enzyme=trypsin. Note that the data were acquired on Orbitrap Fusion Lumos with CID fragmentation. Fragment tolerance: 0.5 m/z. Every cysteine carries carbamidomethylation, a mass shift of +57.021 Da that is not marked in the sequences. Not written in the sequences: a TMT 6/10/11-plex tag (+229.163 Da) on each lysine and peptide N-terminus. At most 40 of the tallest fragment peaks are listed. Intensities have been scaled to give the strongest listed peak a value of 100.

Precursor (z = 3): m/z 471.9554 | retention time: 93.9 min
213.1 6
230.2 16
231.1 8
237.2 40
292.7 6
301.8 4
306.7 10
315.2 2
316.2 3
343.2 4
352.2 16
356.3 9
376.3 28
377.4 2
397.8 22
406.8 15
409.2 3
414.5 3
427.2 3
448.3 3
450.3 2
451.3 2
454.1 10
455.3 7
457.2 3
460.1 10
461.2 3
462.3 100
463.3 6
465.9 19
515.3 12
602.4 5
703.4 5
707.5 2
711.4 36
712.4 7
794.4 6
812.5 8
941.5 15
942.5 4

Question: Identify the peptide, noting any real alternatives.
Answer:
1. WVPVTEPK, 99%

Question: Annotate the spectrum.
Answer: y(2)²⁺ at 237.2, y(3)²⁺ at 301.8, b(3)²⁺ at 306.7, y(4)-H2O²⁺ at 343.2, y(4)²⁺ at 352.2, b(4)²⁺ at 356.3, y(1) at 376.3, y(1) M+1 at 377.4, b(5)-H2O²⁺ at 397.8, b(5)²⁺ at 406.8, y(6)²⁺ at 450.3, b(6)-H2O²⁺ at 462.3, precursor-H2O³⁺ at 465.9, b(2) at 515.3, y(3) at 602.4, y(4) at 703.4, b(4) at 711.4, b(4) M+1 at 712.4, b(5)-H2O at 794.4, b(5) at 812.5, b(6) at 941.5, b(6) M+1 at 942.5

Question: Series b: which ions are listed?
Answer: b2, b3, b4, b5 and b6.

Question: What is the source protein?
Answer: B-cell CLL/lymphoma 7 protein family member A (BCL7A, Q4VC05), residues 48 to 55.

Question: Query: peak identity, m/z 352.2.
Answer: m/z 352.2 = y(4)²⁺; the last 4 residues (TEPK), charge 2+.

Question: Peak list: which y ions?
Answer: y1, y2, y3, y4 and y6.